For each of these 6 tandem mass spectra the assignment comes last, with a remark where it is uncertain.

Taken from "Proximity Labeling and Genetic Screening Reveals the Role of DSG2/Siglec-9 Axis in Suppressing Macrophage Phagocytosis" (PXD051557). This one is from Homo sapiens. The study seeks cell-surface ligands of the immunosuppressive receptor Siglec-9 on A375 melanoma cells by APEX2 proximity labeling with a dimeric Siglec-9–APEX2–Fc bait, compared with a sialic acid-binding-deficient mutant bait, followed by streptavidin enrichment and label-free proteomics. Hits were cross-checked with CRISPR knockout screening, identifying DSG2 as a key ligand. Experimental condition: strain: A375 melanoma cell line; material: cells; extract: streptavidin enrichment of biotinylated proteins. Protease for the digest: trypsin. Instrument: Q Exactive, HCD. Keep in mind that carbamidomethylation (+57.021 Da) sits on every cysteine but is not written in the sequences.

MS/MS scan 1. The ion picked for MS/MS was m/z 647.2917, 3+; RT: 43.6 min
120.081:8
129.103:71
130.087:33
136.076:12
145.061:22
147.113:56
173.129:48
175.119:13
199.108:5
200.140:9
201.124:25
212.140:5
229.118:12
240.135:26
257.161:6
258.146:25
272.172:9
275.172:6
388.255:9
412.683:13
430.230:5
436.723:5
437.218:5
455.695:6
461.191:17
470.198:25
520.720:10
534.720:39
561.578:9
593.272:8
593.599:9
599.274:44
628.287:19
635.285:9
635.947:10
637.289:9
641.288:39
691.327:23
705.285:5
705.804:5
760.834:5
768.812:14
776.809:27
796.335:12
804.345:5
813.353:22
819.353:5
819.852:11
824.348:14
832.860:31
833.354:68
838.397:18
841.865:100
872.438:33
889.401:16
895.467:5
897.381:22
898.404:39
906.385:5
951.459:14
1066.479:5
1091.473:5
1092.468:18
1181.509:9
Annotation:
- 147.113: y1 +K
- 275.172: y2 +Q
- 388.255: y3 +L
- 872.438: y7
- 436.723: y7(2+)
- 705.804: y12(2+)
- 813.353: y14(2+) +SQ
- 841.865: y15(2+) +G
- 561.578: y15(3+)
- 898.404: y16(2+) +L
- 599.274: y16(3+)
- 628.287: y17(3+) +S
- 145.061: b2 +GS
- 258.146: b3 +L
- 470.198: b10(2+)
- 534.720: b11(2+) +E
- 776.809: b15(2+)
- 833.354: b16(2+) +L
- 897.381: b17(2+) +Q
- 129.103: y1-H2O
- 130.087: y1-NH3
- 257.161: y2-H2O
- 760.834: y13-H2O(2+)
- 804.345: y14-H2O(2+)
- 832.860: y15-H2O(2+)
- 889.401: y16-H2O(2+)
- 240.135: b3-H2O
- 461.191: b10-H2O(2+)
- 824.348: b16-H2O(2+)
- 641.288: prec-H2O(3+)
- 173.129: internal SL-CO
- 200.140: internal AK
- 201.124: internal SL
What it could be:
1. GSLGSQGAKDEPEEELQK, carrying a calcium ion in place of two protons (+37.947 Da) at an undetermined site (prob. 90%)

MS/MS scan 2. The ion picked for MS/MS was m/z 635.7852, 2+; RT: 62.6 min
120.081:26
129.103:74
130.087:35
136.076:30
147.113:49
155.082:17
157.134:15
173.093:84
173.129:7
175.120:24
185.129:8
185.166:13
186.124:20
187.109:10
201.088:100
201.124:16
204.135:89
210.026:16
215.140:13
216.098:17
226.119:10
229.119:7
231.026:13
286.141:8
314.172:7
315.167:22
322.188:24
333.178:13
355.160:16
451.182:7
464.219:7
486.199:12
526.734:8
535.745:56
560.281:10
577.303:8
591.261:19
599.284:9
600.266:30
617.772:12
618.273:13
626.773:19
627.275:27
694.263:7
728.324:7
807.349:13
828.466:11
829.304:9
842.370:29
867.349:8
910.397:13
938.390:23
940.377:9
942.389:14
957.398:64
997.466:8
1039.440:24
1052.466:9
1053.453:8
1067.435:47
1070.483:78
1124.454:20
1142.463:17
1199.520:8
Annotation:
- 147.113: y1 +K
- 204.135: y2 +G
- 333.178: y3 +E
- 464.219: y4 +M
- 577.303: y5 +L
- 728.324: y6 +E[Cation:Na]
- 842.370: y7 +N
- 957.398: y8 +D
- 1070.483: y9 +L
- 535.745: y9(2+)
- 1199.520: y10 +E
- 600.266: y10(2+)
- 201.088: b2 +AE
- 314.172: b3 +L
- 694.263: b6 +DNE[Cation:Na]
- 807.349: b7 +L
- 938.390: b8 +M
- 1067.435: b9 +E
- 1124.454: b10 +G
- 129.103: y1-H2O
- 130.087: y1-NH3
- 186.124: y2-H2O
- 187.109: y2-NH3
- 315.167: y3-H2O
- 560.281: y5-NH3
- 940.377: y8-NH3
- 1052.466: y9-H2O
- 1053.453: y9-NH3
- 526.734: y9-H2O(2+)
- 591.261: y10-H2O(2+)
- 173.093: a2
- 910.397: a8
- 1039.440: a9
- 626.773: prec-H2O(2+)
- 627.275: prec-NH3(2+)
- 201.124: internal LD-CO
- 229.119: internal LD
What it could be:
1. AELDNELMEGK, carrying a sodium ion in place of a proton (+21.982 Da) at an undetermined site (prob. 90%)

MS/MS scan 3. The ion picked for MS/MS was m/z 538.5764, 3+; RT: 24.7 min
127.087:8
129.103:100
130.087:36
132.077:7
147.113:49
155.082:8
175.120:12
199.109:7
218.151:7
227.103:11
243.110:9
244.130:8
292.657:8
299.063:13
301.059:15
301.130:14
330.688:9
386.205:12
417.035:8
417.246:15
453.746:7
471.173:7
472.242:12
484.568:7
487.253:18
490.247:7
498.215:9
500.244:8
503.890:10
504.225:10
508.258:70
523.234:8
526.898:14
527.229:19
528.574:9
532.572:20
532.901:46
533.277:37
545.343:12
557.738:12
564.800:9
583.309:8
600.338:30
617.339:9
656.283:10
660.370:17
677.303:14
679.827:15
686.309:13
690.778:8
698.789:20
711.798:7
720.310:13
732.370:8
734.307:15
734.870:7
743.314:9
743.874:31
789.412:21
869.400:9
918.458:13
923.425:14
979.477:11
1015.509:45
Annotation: no assignments
What it could be: none found

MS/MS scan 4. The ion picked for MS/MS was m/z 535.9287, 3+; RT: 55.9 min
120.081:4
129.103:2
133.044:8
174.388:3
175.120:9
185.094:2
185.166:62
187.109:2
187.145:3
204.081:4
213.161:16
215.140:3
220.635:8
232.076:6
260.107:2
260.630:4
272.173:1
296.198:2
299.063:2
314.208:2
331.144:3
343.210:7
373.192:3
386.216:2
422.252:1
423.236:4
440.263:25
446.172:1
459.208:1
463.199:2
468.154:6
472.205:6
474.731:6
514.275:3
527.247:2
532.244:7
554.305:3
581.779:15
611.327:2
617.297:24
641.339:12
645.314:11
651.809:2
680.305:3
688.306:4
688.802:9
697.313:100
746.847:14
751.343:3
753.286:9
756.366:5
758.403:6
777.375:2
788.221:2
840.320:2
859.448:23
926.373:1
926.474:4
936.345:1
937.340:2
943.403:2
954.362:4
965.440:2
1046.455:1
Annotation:
- 175.120: y1 +R
- 343.210: y3 +PA
- 440.263: y4 +P
- 220.635: y4(2+)
- 554.305: y5 +N
- 641.339: y6 +S
- 756.366: y7 +D
- 926.474: y9 +AV
- 532.244: y10(2+) +D[Cation:Na]
- 581.779: y11(2+) +V
- 617.297: y12(2+) +A
- 697.313: y13(2+) +C
- 746.847: y14(2+) +V
- 213.161: b2 +LV
- 373.192: b3 +C
- 680.305: b6 +AVD[Cation:Na]
- 751.343: b7 +A
- 965.440: b9 +VD
- 422.252: y4-H2O
- 423.236: y4-NH3
- 1046.455: y10-NH3
- 688.306: y13-H2O(2+)
- 688.802: y13-NH3(2+)
- 185.166: a2
- 204.081: internal CA-CO
- 232.076: internal CA
- 260.107: internal VC
- 331.144: internal VCA
- 468.154: internal CAVD[Cation:Na]
- 133.044: immonium C(cam)
What it could be:
1. LVCAVDAVDSNPPAR + a sodium ion in place of a proton (+21.982 Da) (site open) (prob. 90%)

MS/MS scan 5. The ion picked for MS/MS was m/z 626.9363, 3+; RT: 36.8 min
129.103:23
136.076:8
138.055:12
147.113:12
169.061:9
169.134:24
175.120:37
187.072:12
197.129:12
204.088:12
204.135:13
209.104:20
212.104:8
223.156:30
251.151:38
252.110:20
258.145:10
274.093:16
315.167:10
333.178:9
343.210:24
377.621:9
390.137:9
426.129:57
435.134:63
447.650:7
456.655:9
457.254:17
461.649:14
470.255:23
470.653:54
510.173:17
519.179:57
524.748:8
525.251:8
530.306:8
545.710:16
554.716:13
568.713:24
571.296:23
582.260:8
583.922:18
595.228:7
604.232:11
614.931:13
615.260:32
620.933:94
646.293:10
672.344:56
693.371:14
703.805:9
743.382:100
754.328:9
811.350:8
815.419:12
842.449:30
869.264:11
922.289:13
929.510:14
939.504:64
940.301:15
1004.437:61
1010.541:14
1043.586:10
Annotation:
- 175.120: y1 +R
- 343.210: y3 +PA
- 457.254: y4 +N
- 571.296: y5 +N
- 672.344: y6 +T
- 743.382: y7 +A
- 842.449: y8 +V
- 939.504: y9 +P
- 470.255: y9(2+)
- 1010.541: y10 +A
- 582.260: y11(2+) +D[Cation:Ca]
- 646.293: y12(2+) +Q
- 703.805: y13(2+) +D
- 754.328: y14(2+) +T
- 811.350: y15(2+) +N
- 583.922: y17(3+) +GA
- 187.072: b2 +EG
- 869.264: b8
- 940.301: b9 +A
- 169.061: b2-H2O
- 922.289: b9-H2O
- 620.933: prec-H2O(3+)
- 169.134: internal PV-CO
- 197.129: internal PV
- 212.104: internal NP
What it could be:
1. EGANTDQDAPVATNNPAR and a calcium ion in place of two protons (+37.947 Da), position not fixed by the fragments (prob. 90%)

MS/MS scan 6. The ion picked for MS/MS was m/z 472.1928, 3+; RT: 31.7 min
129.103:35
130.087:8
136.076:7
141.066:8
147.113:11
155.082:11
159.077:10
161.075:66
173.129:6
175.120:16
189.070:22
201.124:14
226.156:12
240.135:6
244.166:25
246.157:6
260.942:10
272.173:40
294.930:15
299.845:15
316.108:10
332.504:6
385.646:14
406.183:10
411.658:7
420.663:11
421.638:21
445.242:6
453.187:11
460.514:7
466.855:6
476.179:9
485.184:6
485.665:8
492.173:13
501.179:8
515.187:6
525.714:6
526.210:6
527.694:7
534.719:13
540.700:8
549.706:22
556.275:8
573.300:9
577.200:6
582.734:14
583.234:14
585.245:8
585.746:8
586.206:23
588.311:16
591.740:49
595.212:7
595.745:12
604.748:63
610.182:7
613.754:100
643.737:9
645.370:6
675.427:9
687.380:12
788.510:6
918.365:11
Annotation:
- 147.113: y1 +K
- 244.166: y2 +P
- 445.242: y4 +SN
- 573.300: y5 +Q
- 420.663: y8(2+) +GGD[Cation:Ca]
- 485.184: y9(2+) +E
- 534.719: y10(2+) +V
- 585.245: y11(2+) +T
- 613.754: y12(2+) +G
- 453.187: y13(3+) +M
- 189.070: b2 +GM
- 129.103: y1-H2O
- 130.087: y1-NH3
- 226.156: y2-H2O
- 556.275: y5-NH3
- 411.658: y8-H2O(2+)
- 476.179: y9-H2O(2+)
- 525.714: y10-H2O(2+)
- 526.210: y10-NH3(2+)
- 604.748: y12-H2O(2+)
- 161.075: a2
- 141.066: internal GT-H2O
- 159.077: internal GT
- 173.129: internal TV-CO
- 201.124: internal TV
- 585.746: y11(2+)+i
What it could be:
1. GMGTVEGGDQSNPK plus a calcium ion in place of two protons (+37.947 Da), site not determined (prob. 90%)